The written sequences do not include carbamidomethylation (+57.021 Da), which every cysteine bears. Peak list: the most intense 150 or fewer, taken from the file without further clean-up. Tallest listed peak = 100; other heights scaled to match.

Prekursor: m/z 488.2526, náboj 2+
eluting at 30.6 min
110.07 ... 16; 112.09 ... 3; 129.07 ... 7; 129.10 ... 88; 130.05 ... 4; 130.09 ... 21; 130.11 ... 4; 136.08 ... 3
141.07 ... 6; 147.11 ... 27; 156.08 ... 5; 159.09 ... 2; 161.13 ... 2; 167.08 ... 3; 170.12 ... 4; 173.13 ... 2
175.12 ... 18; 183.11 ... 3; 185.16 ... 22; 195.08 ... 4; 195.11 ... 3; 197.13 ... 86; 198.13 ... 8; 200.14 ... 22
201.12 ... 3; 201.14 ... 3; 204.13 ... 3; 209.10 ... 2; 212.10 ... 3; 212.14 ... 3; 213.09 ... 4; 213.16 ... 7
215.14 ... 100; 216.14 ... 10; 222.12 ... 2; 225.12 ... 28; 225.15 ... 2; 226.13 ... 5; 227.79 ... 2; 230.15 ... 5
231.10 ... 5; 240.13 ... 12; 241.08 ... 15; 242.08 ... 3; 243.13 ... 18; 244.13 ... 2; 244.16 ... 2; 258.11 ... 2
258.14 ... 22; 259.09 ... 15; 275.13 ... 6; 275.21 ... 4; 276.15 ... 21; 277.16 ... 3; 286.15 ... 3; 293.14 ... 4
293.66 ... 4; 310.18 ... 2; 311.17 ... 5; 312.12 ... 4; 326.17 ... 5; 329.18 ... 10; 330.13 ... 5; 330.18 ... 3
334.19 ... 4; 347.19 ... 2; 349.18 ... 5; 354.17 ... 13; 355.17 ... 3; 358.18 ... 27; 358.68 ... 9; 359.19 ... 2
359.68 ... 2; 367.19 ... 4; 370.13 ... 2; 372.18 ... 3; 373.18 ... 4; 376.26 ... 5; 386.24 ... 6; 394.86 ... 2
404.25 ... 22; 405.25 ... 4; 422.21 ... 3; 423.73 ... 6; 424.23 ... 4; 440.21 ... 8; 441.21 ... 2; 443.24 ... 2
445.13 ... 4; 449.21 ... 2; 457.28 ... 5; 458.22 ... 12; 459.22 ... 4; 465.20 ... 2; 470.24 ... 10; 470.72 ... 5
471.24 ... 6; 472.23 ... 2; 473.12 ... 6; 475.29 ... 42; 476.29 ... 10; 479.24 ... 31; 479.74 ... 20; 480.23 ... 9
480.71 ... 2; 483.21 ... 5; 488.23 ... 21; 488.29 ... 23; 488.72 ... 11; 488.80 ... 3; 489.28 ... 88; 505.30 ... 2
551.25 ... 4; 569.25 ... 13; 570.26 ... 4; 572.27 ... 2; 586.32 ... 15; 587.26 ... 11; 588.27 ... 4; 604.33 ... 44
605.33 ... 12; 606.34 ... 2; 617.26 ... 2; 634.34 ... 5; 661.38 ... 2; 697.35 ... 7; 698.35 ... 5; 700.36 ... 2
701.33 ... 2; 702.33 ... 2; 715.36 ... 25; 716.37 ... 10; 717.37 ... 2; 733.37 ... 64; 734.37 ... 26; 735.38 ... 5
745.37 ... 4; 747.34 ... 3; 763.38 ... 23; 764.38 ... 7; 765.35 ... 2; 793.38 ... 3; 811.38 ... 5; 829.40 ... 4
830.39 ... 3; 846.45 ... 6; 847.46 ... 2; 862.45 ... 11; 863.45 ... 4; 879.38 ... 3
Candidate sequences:
* ELEEAKEK 99%
Calculated monoisotopic mass: 974.4920 Da
Mass error: -1.4 ppm
Cleavages seen: 7 of 7
Protein: Nuclear cap-binding protein subunit 1 (Ncbp1, Q3UYV9)
Position in protein: 658-665
Protein's organism: Mus musculus
Observed mass: 974.491 Da
Order not fixed by the main ion series: none
What each peak is: y1 (147.11), y2 (276.15), y3 (404.25), y4 (475.29), y5 (604.33), y6 (733.37), y6++ (367.19), y7 (846.45), y7++ (423.73), b2 (243.13), b3 (372.18), b7 (829.40), y1-H2O (129.10), y1-NH3 (130.09), y2-H2O (258.14), y3-H2O (386.24), y4-H2O (457.28), y5-H2O (586.32), y5-H2O++ (293.66), y6-H2O (715.36), y6-H2O++ (358.18), b2-H2O (225.12), b3-H2O (354.17), b4-H2O (483.21), b7-H2O (811.38), a2 (215.14), prec-H2O++ (479.24), int(AK) (200.14), int(EE-CO) (231.10), int(EE-H2O) (241.08), int(EE) (259.09), int(EAK-H2O) (311.17), int(EEA-H2O) (312.12), int(EAK) (329.18), int(EEA) (330.13), y1-H2O isotope (130.11), int(AK) isotope (201.14), a2 isotope (216.14), b2-H2O isotope (226.13), int(EE-H2O) isotope (242.08), y2 isotope (277.16), b3-H2O isotope (355.17), y6-H2O++ isotope (358.68), y3 isotope (405.25), y7++ isotope (424.23), y4 isotope (476.29), y5 isotope (605.33), y5 2nd isotope (606.34), y6-H2O isotope (716.37), y6-H2O 2nd isotope (717.37), y6 isotope (734.37), y6 2nd isotope (735.38), y7 isotope (847.46)

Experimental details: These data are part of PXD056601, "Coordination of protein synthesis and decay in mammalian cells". Derived from Mus musculus. Protein digestion was performed with trypsin. Acquisition: HCD on Orbitrap Exploris 480.